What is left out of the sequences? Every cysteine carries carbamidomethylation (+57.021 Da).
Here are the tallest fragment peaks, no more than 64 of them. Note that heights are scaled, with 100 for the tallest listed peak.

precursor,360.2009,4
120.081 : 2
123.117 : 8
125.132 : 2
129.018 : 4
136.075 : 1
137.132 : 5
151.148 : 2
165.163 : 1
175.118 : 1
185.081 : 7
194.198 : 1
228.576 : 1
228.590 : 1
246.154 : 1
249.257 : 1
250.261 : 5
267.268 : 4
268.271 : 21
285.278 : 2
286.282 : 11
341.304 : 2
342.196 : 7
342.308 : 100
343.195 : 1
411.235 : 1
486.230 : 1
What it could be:
  AREEIEAHITLR, weak, 60%
Marked peaks:
120.081 : 2 = none
123.117 : 8 = none
125.132 : 2 = none
129.018 : 4 = none
136.075 : 1 = none
137.132 : 5 = none
151.148 : 2 = none
165.163 : 1 = none
175.118 : 1 = y1
185.081 : 7 = none
194.198 : 1 = none
228.576 : 1 = none
228.590 : 1 = none
246.154 : 1 = none
249.257 : 1 = none
250.261 : 5 = none
267.268 : 4 = none
268.271 : 21 = none
285.278 : 2 = none
286.282 : 11 = none
341.304 : 2 = none
342.196 : 7 = none
342.308 : 100 = none
343.195 : 1 = none
411.235 : 1 = y7-H2O++
486.230 : 1 = b4

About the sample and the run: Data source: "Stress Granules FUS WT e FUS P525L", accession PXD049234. The biological material was derived from Homo sapiens. The study characterises the protein content of stress granules in a neural human cell model carrying wild-type FUS or the ALS-linked FUS P525L mutant. Stress granules induced by arsenite were immunoprecipitated through GFP-tagged G3BP1, with beads-only controls, in triplicate. The peptides come from proteins digested with trypsin. Fragmentation by HCD; spectra measured on Orbitrap Exploris 480.